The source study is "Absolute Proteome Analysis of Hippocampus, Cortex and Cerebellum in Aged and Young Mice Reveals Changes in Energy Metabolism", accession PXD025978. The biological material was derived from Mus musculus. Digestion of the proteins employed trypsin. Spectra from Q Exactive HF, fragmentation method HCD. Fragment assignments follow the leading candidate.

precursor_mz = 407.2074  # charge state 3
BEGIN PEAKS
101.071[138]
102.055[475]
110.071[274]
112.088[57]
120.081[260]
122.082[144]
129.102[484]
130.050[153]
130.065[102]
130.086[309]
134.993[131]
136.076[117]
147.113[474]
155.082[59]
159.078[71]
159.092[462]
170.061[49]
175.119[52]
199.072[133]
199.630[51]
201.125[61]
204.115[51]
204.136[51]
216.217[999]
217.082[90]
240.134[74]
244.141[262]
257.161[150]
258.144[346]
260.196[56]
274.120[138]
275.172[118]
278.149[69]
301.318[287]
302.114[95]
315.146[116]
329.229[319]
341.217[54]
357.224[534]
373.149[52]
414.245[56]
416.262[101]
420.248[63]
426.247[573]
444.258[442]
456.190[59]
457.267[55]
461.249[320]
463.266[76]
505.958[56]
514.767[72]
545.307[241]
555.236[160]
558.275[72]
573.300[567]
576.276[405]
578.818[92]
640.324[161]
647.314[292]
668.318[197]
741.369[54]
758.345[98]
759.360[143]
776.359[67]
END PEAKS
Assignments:
m/z 101.071: Q immonium
m/z 102.055: E immonium
m/z 112.088: R-NH3 immonium
m/z 129.102: y(1)-H2O
m/z 130.086: y(1)-NH3
m/z 147.113: y(1)
m/z 159.092: W immonium
m/z 199.072: int SE-H2O
m/z 201.125: int SL
m/z 217.082: int SE
m/z 244.141: b(2)
m/z 257.161: y(2)-H2O
m/z 258.144: y(2)-NH3
m/z 274.120: int DW-CO
m/z 275.172: y(2)
m/z 278.149: b(5)-H2O 2+
m/z 302.114: int DW
m/z 315.146: int WQ
m/z 329.229: a(3)
m/z 357.224: b(3)
m/z 373.149: int ADW
m/z 416.262: a(4)
m/z 426.247: b(4)-H2O
m/z 444.258: b(4)
m/z 461.249: y(3)
m/z 545.307: a(5)
m/z 558.275: y(4)-H2O
m/z 573.300: b(5)
m/z 576.276: y(4)
m/z 647.314: y(5)
m/z 758.345: y(6)-H2O
m/z 759.360: b(7)
m/z 776.359: y(6)
First choice: RSLSEADWQK
Probability correct: 99%
Calculated mass: 1218.5993 Da
Mass error: +0.9 ppm
Explained intensity: 66%
Protein: Methionine-R-sulfoxide reductase B2, mitochondrial (Msrb2, Q78J03)
Residues: 40-49
Protein's organism: Mus musculus